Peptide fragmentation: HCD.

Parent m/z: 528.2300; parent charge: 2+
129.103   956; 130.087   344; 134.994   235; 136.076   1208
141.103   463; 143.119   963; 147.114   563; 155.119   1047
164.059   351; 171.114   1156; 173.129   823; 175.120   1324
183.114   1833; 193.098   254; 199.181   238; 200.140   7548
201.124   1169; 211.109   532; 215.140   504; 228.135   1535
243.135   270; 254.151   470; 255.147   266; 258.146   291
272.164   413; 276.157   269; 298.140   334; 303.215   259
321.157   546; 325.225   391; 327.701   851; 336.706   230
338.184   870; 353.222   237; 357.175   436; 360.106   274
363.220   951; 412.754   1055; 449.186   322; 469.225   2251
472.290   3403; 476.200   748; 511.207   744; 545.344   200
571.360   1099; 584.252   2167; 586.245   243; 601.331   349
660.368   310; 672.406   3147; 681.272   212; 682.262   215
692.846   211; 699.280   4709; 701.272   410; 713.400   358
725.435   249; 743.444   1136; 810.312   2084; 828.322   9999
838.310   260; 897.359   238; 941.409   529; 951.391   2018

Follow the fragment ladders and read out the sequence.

Neutral mass 1054.445 Da (precursor m/z 528.2300, 2+).

y series, read from the C-terminus, beginning at water plus a proton (19.018):
y1 175.120: +156.102 = R
y2 338.184: +163.064 = Y
y3 469.225: +131.041 = M
y4 584.252: +115.027 = D
y5 699.280: +115.028 = D
y6 828.322: +129.042 = E
y7 941.409: +113.087 = L/I
What remains between the final y ion and the whole peptide (MH+)? 114.04 = N

In the b series, reading runs from the N-terminus and begins at a proton (1.007):
b2 228.135: +227.128 = possibly A + R, or L/I + N, or Q + V (order not shown)
b3 357.175: +129.040 = E

Calculated mass 1054.439 Da; matched peptide NLEDDMYR. Telling L from I takes more than these masses.

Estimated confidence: 0.99
Marked peaks:
* 828.322 = y6
* 200.140 = a2
* 699.280 = y5
* 469.225 = y3
* 584.252 = y4
* 810.312 = y6-H2O
* 228.135 = b2
* 175.120 = y1
* 136.076 = immonium Y
* 338.184 = y2
* 321.157 = y2-NH3
* 211.109 = b2-NH3
* 941.409 = y7
* 215.140 = int(LE-CO)
* 357.175 = b3
* 360.106 = int(EDD)
* 243.135 = int(LE)
* 681.272 = y5-H2O